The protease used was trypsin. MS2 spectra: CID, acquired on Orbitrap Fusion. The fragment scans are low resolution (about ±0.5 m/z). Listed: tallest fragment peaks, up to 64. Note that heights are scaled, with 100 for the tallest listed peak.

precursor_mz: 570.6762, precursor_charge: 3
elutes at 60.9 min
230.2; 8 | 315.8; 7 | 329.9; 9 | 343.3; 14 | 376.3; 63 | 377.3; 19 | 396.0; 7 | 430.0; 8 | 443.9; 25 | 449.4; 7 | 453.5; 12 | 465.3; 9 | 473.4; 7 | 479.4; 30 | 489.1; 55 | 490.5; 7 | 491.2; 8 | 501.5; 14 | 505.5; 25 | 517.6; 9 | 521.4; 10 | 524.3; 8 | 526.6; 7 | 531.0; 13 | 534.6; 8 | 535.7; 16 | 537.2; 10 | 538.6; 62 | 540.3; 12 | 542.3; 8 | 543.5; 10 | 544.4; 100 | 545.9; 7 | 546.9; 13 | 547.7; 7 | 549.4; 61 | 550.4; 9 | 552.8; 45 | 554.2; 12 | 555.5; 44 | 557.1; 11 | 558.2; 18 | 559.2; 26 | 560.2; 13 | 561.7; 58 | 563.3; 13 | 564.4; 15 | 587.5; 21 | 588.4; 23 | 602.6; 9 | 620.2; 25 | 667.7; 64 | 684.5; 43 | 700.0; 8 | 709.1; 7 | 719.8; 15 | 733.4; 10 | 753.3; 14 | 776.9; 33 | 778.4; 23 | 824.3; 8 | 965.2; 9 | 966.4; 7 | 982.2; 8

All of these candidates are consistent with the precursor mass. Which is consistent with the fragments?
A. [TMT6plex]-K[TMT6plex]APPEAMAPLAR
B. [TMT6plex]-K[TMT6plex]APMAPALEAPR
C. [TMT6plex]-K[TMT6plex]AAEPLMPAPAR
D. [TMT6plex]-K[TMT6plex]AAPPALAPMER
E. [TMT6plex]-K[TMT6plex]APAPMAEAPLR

Candidate B, [TMT6plex]-K[TMT6plex]APMAPALEAPR. Match counts for b and y ions: 6 for A, 13 for B, 9 for C, 5 for D and 4 for E.

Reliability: confident, 99%
Peaks accounted for:
mz,ion
343.3,y3
753.3,y7
824.3,y8
587.5,b1
329.9,b2^2
443.9,b4^2
479.4,b5^2
563.3,b7^2
620.2,b8^2
684.5,b9^2
719.8,b10^2